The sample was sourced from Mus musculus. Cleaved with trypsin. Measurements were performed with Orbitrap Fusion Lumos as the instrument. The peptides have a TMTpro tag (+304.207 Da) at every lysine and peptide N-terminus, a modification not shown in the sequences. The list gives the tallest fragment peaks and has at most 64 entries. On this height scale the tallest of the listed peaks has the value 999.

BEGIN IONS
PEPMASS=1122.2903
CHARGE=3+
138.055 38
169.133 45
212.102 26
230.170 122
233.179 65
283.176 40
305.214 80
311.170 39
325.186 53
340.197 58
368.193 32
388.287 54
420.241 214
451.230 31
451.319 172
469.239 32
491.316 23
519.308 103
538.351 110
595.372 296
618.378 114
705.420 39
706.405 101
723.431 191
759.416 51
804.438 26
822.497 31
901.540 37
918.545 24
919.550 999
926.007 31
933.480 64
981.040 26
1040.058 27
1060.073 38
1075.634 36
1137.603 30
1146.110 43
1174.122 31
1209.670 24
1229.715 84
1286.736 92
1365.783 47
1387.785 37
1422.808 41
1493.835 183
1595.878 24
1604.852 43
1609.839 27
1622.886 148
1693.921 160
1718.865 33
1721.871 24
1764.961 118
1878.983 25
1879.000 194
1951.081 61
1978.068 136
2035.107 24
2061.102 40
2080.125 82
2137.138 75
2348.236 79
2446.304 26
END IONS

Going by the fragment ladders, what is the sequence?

The precursor ion at m/z 1122.2903 carries charge 3+, so its neutral mass is 3363.849 Da.

In the y series, reading runs from the C-terminus and begins at water plus a proton (19.018):
y1 451.319: +432.301 = K(+304.21)
y2 538.351: +87.032 = S
y3 595.372: +57.021 = G
y4 723.431: +128.059 = Q
y5 822.497: +99.066 = V
y6 919.550: +97.053 = P
y? 1075.634: +156.084 = maybe R, or G + V; order not shown
y? 1229.715: +154.081 = maybe G + P; order not shown
y? 1286.736: +57.021 = G
y? 1387.785: +101.049 = T
Between the last y ion and the whole peptide (MH+): 1977.07 = a gap, left open

Beginning at a proton (1.007), read the b ions from the N-terminus:
b1 420.241: +419.234 = D with the terminal +304.21
b2 519.308: +99.067 = V
b3 618.378: +99.070 = V
b? 804.438: +186.060 = maybe W, or A + D, or E + G; order not shown
b? 933.480: +129.042 = E
b? 1365.783: +432.303 = K(+304.21)
b? 1422.808: +57.025 = G
b? 1493.835: +71.027 = A
b? 1622.886: +129.051 = E
b? 1693.921: +71.035 = A
b? 1764.961: +71.040 = A
b? 1879.000: +114.039 = N
b? 1978.068: +99.068 = V
b? 2446.304: +468.236 = a gap, left open

What the steps support is DVV[gap 186.060]EKGAEAANVTG[gap 154.081][gap 156.084]PVQGSK; they leave the rest open.

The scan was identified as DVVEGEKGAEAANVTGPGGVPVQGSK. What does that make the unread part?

186.060 = EG (calculated 186.064)
154.081 = PG (calculated 154.074)
156.084 = GV (calculated 156.090)
The whole peptide comes to 3363.846 Da, against 3363.849 measured.

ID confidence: almost certain
Interpreted peaks: [(919.550, "y6"), (595.372, "y3"), (420.241, "b1"), (1879.000, "b13"), (723.431, "y4"), (1493.835, "b9"), (451.319, "y1"), (1693.921, "b11"), (1622.886, "b10"), (1978.068, "b14"), (1764.961, "b12"), (618.378, "b3"), (538.351, "y2"), (519.308, "b2"), (706.405, "y4-NH3"), (1286.736, "y11"), (1229.715, "y10"), (305.214, "intact tag"), (933.480, "b6"), (325.186, "int. PVQ"), (1365.783, "b7"), (1422.808, "b8"), (2061.102, "b15-H2O"), (311.170, "int. PGGV"), (705.420, "y4-H2O"), (901.540, "y6-H2O"), (1387.785, "y12"), (1075.634, "y8"), (469.239, "int. PVQGS"), (822.497, "y5"), (1174.122, "b19 2+"), (1040.058, "b15 2+"), (2446.304, "b20"), (804.438, "b5"), (212.102, "int. GPG"), (491.316, "a2")]